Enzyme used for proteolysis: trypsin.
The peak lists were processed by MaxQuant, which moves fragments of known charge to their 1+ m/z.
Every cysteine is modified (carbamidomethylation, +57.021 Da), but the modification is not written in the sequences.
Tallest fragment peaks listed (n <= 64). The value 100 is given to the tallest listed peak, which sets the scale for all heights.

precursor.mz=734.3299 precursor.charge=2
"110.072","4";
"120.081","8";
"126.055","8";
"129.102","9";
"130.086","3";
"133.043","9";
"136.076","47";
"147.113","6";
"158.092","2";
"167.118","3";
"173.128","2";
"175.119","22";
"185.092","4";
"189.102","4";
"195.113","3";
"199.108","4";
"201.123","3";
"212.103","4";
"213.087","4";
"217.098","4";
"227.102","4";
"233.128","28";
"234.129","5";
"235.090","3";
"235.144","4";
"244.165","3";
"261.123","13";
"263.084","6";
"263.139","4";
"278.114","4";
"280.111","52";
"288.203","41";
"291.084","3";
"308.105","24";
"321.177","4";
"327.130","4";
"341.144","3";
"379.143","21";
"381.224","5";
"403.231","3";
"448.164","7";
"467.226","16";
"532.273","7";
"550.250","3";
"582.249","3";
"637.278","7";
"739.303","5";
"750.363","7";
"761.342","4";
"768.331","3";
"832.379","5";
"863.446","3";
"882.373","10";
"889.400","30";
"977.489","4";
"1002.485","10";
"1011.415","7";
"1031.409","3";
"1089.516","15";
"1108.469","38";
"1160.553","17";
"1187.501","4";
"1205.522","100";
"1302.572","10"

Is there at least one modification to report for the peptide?
Negative.

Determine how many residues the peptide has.
A total of 13 residues.

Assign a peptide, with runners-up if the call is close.
CFASLGANDEDIR
Estimated confidence: 99%

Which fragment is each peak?
120.08 → imm F
133.04 → a1
158.09 → y1-NH3
175.12 → y1
280.11 → a2
288.20 → y2
308.11 → b2
379.14 → b3
403.23 → y3
448.16 → b4-H2O
532.27 → y4
761.34 → y6
832.38 → y7
889.40 → y8
1002.49 → y9
1089.52 → y10
1160.55 → y11

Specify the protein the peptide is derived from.
Armadillo repeat-containing protein 8 (LOC118272730, A0A9R0DLY3, Spodoptera frugiperda), residues 342 to 354 (not unique: other genes encoding it, 2).